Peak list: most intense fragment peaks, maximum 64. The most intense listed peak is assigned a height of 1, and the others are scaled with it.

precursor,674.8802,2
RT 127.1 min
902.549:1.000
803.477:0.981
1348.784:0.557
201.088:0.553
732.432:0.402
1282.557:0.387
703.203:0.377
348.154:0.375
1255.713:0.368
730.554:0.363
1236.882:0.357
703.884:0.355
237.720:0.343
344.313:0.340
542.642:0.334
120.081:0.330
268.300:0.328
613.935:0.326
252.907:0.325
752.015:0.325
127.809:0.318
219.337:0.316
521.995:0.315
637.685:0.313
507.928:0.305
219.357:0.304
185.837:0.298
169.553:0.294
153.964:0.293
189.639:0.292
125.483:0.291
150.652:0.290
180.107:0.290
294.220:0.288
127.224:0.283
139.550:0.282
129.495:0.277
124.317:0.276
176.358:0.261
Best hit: EAFVVAPFELVK [0.80]; another sequence or form [0.20]
Ion assignments: imm. F at 120.081 | b2+ at 201.088 | b3+ at 348.154 | y6+ at 732.432 | y7+ at 803.477 | y8+ at 902.549

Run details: Source species: Saccharomyces cerevisiae. Recorded for this sample: material: mitochondria (mitoplasts); genotype: wild type; extract: anti-succinyllysine enrichment. Peptides were produced with trypsin as the protease. Fragmentation was carried out by HCD, with LTQ Orbitrap Elite as the instrument.